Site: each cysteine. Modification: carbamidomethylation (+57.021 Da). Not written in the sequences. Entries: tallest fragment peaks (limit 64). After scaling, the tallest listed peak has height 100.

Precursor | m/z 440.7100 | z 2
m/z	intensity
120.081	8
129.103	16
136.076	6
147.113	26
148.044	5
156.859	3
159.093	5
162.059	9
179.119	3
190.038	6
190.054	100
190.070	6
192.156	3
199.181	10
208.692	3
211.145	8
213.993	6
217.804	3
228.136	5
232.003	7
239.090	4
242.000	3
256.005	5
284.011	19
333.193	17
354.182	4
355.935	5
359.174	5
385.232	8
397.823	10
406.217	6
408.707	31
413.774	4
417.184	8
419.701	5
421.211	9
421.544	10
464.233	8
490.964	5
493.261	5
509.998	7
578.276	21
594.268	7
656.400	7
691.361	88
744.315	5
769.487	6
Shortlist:
1. (+42.01)-M(+15.99)LNMWK (very strong, 98%)
PTMs: acetylation on the N-terminus and oxidation on M1
Elemental formula: C39H61N9O10S2
Calculated mass: 879.3983 Da
Precursor error: +8.1 ppm
Matched intensity: 61%
Protein's organism: Homo sapiens
Stretches of unproven order: none
Labelled peaks: 129.103 -> y1-H2O, 147.113 -> y1, 159.093 -> Imm-W, 162.059 -> a1, 190.054 -> b1, 228.136 -> internal LN, 333.193 -> y2, 359.174 -> internal LNM, 408.707 -> p-CH4SO++, 417.184 -> b3, 464.233 -> y3, 578.276 -> y4, 691.361 -> y5

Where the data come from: Species: Homo sapiens. Protease: trypsin. Method used for fragmentation: HCD.